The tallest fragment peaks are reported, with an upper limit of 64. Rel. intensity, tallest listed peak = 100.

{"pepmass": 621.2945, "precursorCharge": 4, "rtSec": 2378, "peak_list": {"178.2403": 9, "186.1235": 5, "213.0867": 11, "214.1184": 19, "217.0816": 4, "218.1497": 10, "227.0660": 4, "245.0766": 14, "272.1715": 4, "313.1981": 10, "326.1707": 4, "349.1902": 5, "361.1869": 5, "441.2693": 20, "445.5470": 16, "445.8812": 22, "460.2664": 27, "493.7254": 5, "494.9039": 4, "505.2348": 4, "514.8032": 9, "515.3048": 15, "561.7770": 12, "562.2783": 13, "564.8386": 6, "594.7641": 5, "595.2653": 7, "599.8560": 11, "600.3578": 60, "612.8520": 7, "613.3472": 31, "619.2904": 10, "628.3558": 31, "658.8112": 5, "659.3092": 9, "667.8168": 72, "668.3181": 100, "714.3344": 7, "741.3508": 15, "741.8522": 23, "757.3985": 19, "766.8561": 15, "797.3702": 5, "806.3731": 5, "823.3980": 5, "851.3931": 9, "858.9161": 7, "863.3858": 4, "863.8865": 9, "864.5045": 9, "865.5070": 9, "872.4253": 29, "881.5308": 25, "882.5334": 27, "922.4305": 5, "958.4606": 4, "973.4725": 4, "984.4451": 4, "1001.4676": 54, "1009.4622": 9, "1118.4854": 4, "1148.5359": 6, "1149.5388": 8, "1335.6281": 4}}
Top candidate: [Carbamyl]-LRFPAEDEFPDLSAHNNHMAK
Est. probability: 0.75
Neutral mass: 2481.149 Da
Assigned peaks: 218.1497 = y2, 349.1902 = y3, 714.3344 = y6, 851.3931 = y7, 922.4305 = y8, 1009.4622 = y9, 505.2348 = y9 2+, 561.7770 = y10 2+, 619.2904 = y11 2+, 667.8168 = y12 2+, 445.5470 = y12 3+, 741.3508 = y13 2+, 863.3858 = y15 2+, 313.1981 = b2, 460.2664 = b3, 628.3558 = b5, 757.3985 = b6, 872.4253 = b7, 1001.4676 = b8, 1148.5359 = b9, 658.8112 = y12-H2O 2+, 659.3092 = y12-NH3 2+, 984.4451 = b8-NH3, 600.3578 = a5, 973.4725 = a8, 213.0867 = internal-PD, 217.0816 = internal-ED-CO, 227.0660 = internal-ED-H2O, 245.0766 = internal-ED, 326.1707 = internal-PDL, 445.8812 = y12 3+ isotope, 562.2783 = y10 2+ isotope, 668.3181 = y12 2+ isotope, 741.8522 = y13 2+ isotope, 1149.5388 = b9 isotope

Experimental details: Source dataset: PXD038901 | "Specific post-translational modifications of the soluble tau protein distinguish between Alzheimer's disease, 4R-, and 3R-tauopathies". The origin of the sample is Homo sapiens. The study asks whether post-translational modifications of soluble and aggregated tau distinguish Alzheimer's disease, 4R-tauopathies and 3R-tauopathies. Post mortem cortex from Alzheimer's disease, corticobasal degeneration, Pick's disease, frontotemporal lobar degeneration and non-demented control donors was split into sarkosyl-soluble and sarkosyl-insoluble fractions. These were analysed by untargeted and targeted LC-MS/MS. Sample details: material: post mortem brain cortex. Protease for the digest: trypsin. How were the spectra acquired? On Orbitrap Fusion Lumos, using HCD.